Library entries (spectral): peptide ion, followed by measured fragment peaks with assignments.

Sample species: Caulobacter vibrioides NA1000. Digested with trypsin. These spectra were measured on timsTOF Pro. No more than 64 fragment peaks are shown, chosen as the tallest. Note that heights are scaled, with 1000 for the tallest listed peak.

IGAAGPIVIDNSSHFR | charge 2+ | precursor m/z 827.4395
242.1456 [34] b3
268.1634 [40] int GPI
285.1878 [38]
299.1679 [24]
310.2092 [23] int PIV
311.2046 [52]
313.1843 [32] b4
322.1851 [42] y2
325.1835 [20]
339.1977 [20]
339.2338 [12]
342.2089 [44]
365.6815 [12]
367.2327 [18] int GPIV
370.2087 [46] b5
420.2649 [12]
424.2843 [12]
438.2696 [30]
452.2863 [24]
452.3196 [15]
467.2582 [107] b6
480.3182 [19]
509.3026 [15]
535.3252 [30]
537.7668 [47] y9 2+
538.3352 [16]
546.2736 [36] y4
551.3515 [82]
561.3377 [23]
566.3298 [63]
580.3420 [85] b7
633.3079 [46] y5
634.3264 [17] y11-NH3 2+
651.4338 [17]
652.4196 [21]
662.8444 [33] y12-NH3 2+
671.8303 [23]
679.4148 [101] b8
681.4280 [12]
742.9136 [14]
743.8773 [13]
747.3527 [124] y6
771.3907 [65]
792.4996 [35] b9
793.5602 [13]
810.4177 [19]
820.4467 [17]
862.3813 [172] y7
975.4606 [164]
975.4673 [166] y8
1074.5302 [205] y9
1187.6165 [70] y10
1284.6667 [363] y11
1284.6772 [38]
1287.6918 [14]
1341.6887 [366] y12
1412.7239 [179]
1412.7302 [12] y13
1415.7346 [22]
1483.7640 [73] y14
1540.7870 [101] y15
1542.7786 [37]
1635.8541 [98]
1653.8705 [1000] p
ID confidence: 99%

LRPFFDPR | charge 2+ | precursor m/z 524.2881
253.1625 [21] b2-NH3
255.1539 [17]
270.1872 [40] b2
272.1695 [476] y2
273.1816 [52]
384.2029 [21]
387.1978 [19] y3
390.1979 [19]
418.2514 [16]
497.2870 [24] b4-NH3
508.2238 [32]
510.2379 [15]
514.3129 [12] b4
541.2305 [11]
616.3621 [15]
621.3768 [16]
633.3866 [12]
645.3585 [17]
646.2961 [17]
673.3067 [21]
679.4140 [15]
681.3387 [13] y5
704.4235 [125]
704.4970 [19]
776.3536 [39]
776.4094 [1000] b6
778.3828 [15] y6
779.3367 [14]
ID confidence: 99%